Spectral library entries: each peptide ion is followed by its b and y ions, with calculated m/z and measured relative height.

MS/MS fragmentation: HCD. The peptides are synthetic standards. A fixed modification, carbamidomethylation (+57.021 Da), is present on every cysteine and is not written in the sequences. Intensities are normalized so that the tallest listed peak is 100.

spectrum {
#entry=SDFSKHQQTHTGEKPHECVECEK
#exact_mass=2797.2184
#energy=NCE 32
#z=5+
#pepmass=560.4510
#m/z;rel_int;Annotation
147.113;18;y1
203.066;88;b2
436.186;15;y3
534.901;20;y13³⁺
565.229;15;y4
594.245;22;y9²⁺
598.776;24;b10²⁺
615.959;19;b16³⁺
664.297;19;y5
699.642;23;y17³⁺
745.329;100;y18³⁺
745.340;100;b19³⁺
751.324;29;y12²⁺
788.354;22;b20³⁺
801.848;24;y13²⁺
824.328;20;y6
870.377;16;y14²⁺
953.370;16;y7
}

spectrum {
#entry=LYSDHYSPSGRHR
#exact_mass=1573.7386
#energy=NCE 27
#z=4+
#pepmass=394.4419
#m/z;rel_int;Annotation
175.119;9;y1
355.196;4;y6²⁺
366.185;20;y9³⁺
398.712;9;y7²⁺
404.527;10;y10³⁺
433.538;53;y11³⁺
480.244;26;y8²⁺
482.214;16;b8²⁺
487.892;100;y12³⁺
548.773;12;y9²⁺
606.287;9;y10²⁺
649.803;6;y11²⁺
}

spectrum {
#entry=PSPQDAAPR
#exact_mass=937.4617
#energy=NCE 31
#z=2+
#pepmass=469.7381
#m/z;rel_int;Annotation
175.119;6;y1
185.092;18;b2
272.172;5;y2
343.209;3;y3
377.696;100;y7²⁺
414.246;9;y4
421.212;11;y8²⁺
529.273;21;y5
657.331;11;y6
754.384;37;y7
841.416;12;y8
}

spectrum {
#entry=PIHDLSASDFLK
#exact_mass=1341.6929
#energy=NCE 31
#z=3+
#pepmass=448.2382
#m/z;rel_int;Annotation
147.113;33;y1
211.144;11;b2
232.119;38;b4²⁺
260.197;19;y2
288.661;17;b5²⁺
332.177;19;b6²⁺
348.203;10;b3
367.695;6;b7²⁺
407.265;26;y3
463.230;100;b4
522.292;21;y4
576.314;15;b5
609.324;59;y5
663.346;14;b6
680.361;37;y6
767.393;49;y7
}

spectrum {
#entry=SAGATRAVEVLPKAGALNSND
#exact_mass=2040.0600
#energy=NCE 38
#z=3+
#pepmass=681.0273
#m/z;rel_int;Annotation
134.045;6;y1
159.076;23;b2
216.098;9;b3
248.088;16;y2
287.135;2;b4
308.164;1;b7²⁺
335.120;5;y3
357.698;2;b8²⁺
422.220;8;b9²⁺
471.754;6;b10²⁺
544.284;7;b6
615.321;7;b7
676.388;6;b14²⁺
704.899;4;b15²⁺
714.389;10;b8
740.418;4;b16²⁺
827.450;2;y16²⁺
843.432;100;b9
853.981;3;b18²⁺
889.437;2;y9
897.497;16;b19²⁺
942.500;68;b10
986.490;9;y10
1055.584;80;b11
1152.637;1;b12
1280.732;2;b13
}

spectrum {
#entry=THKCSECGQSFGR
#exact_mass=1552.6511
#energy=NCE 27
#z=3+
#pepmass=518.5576
#m/z;rel_int;Annotation
175.119;5;y1
232.140;11;y2
239.114;44;b2
297.653;4;y5²⁺
367.209;3;b3
372.161;20;b6²⁺
379.209;25;y3
406.179;26;y7²⁺
452.176;37;b7²⁺
466.241;94;y4
480.687;17;b8²⁺
544.716;31;b9²⁺
588.232;9;b10²⁺
594.299;23;y5
614.271;7;b5
651.321;63;y6
658.280;100;y11²⁺
726.809;7;y12²⁺
743.314;9;b6
811.352;27;y7
}

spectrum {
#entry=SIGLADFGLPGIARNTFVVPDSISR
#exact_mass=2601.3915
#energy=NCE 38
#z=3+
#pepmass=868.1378
#m/z;rel_int;Annotation
175.119;37;y1
201.123;63;b2
258.145;82;b3
262.151;8;y2
371.229;7;b4
375.235;3;y3
462.267;100;y4
577.294;6;y5
674.347;36;y6
731.394;5;y13²⁺
773.415;13;y7
816.447;4;y15²⁺
864.973;66;y16²⁺
865.965;26;b17²⁺
872.484;9;y8
921.515;11;y17²⁺
950.026;41;y18²⁺
1019.552;7;y9
1023.560;50;y19²⁺
1081.074;22;y20²⁺
1116.592;38;y21²⁺
1120.600;5;y10
1173.134;4;y22²⁺
1201.645;15;y23²⁺
1234.643;8;y11
}